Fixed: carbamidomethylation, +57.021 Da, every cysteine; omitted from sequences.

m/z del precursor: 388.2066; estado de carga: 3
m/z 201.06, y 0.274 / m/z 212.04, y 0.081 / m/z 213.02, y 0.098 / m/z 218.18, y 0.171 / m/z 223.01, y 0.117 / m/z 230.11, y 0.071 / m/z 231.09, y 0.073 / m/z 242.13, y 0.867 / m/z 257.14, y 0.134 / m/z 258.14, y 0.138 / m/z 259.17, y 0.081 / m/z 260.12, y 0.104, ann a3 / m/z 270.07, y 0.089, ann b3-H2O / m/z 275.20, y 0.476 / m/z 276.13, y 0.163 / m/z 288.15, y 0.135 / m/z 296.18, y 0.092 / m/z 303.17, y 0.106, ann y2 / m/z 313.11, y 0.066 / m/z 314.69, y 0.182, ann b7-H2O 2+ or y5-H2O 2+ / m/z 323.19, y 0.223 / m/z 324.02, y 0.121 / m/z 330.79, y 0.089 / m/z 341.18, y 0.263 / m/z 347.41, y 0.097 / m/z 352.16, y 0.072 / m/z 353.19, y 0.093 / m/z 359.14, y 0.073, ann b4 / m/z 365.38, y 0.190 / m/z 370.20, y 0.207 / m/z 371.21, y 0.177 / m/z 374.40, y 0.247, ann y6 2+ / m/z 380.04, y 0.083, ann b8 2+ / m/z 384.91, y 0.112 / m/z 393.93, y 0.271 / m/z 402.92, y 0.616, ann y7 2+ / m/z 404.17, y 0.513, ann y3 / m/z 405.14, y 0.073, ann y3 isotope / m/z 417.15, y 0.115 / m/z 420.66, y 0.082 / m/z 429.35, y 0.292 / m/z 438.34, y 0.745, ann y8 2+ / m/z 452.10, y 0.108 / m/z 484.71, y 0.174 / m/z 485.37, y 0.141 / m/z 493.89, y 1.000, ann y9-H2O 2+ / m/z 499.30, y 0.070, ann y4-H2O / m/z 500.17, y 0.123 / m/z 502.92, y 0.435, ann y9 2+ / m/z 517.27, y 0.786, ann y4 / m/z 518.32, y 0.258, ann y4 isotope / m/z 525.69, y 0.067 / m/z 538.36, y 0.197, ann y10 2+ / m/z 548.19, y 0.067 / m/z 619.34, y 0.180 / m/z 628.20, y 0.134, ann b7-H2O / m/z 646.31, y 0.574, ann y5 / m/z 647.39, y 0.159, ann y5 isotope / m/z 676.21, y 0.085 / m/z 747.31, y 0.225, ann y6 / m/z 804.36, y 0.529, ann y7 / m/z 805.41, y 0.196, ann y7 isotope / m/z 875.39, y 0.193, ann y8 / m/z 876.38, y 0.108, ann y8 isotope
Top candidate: SAEAGTELTRK, 0.99
Mods: none | Elemental formula: C47H83N15O19 | Calculated mass: 1161.5990 Da | Error: -0.9 ppm | Share of listed intensity explained: 55% | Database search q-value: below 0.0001 | Protein match: Protein LiaH (liaH, O32201) | Protein's organism: Bacillus subtilis | Observed mass: 1161.598 Da | Order taken from the database: R10-K11

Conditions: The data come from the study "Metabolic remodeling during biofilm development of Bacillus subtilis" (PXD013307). Biological source: Bacillus subtilis subsp. subtilis NCIB 3610 = ATCC 6051 = DSM 10. Conditions of this sample: strain: NCIB 3610; material: pellicle biofilm cells; time: 28 h. The proteins had been digested by trypsin. Ion dissociation was performed by HCD. Expect fragment mass errors of up to 0.5 m/z.